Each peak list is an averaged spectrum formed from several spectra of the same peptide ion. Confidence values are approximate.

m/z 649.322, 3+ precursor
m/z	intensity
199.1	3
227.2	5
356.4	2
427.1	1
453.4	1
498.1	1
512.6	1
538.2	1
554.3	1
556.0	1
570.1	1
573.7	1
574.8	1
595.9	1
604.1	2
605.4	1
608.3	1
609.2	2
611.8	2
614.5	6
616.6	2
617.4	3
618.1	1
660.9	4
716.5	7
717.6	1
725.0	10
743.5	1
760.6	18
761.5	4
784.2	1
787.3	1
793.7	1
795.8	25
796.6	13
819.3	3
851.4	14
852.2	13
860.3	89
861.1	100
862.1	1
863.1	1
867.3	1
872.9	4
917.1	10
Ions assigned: y10++ 617.4, y11++ +S 660.9, y12++ +Q 725.0, y13++ +A 760.6, y14++ +A 795.8, y15++ +E 860.3, y16++ +L 917.1, y16+++ 611.8, b2 +LL 227.2, y15-H2O++ 851.4, a2 199.1
Assignment: LLEAAQSSFEEQLESHK (prob. 99%)
Calculated monoisotopic mass: 1944.9429 Da | Backbone bonds with an ion: 7 of 16 | Protein: Nucleoporin nup211 (nup211, O74424) | Residues: 325-341 | Species: Schizosaccharomyces pombe | Order taken from the database: S8-K17

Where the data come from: The specimen is from Schizosaccharomyces pombe. Ions fragmented via CID. Expect fragment mass errors of up to 0.5 m/z.